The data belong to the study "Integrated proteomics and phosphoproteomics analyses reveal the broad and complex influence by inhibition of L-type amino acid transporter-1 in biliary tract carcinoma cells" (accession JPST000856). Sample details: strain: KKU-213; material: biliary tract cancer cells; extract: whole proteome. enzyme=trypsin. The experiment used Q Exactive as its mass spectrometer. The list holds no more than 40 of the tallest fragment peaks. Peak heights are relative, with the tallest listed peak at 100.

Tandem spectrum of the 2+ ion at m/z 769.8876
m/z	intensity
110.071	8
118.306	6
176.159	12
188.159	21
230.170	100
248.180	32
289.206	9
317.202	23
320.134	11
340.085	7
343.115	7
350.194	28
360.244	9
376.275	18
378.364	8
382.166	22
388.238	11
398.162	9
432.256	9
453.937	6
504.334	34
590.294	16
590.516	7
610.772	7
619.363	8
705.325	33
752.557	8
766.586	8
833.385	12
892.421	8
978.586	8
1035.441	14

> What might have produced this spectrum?
[TMT6plex]-SASDDQSDQK[TMT6plex]
Reliability: firm, 99%
Close rivals: none

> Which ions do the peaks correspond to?
whole tag = 230.17 | a1 = 289.21 | b1 = 317.20 | a2 = 360.24 | y1 = 376.28 | b2 = 388.24 | y2 = 504.33 | b4 = 590.29 | y3 = 619.36 | b5 = 705.33 | b6 = 833.39 | b8 = 1035.44

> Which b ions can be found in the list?
b1, b2, b4, b5, b6 and b8.

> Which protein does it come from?
Prolyl 4-hydroxylase subunit alpha-1 (P4HA1, P13674), residues 261 to 270.

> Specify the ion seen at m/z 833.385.
The ion observed at m/z 833.385 is b6. It represents the first 6 residues (SASDDQ), charge 1+.

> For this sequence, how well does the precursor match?
The theoretical m/z is 769.8886, which gives an error of -1.3 ppm.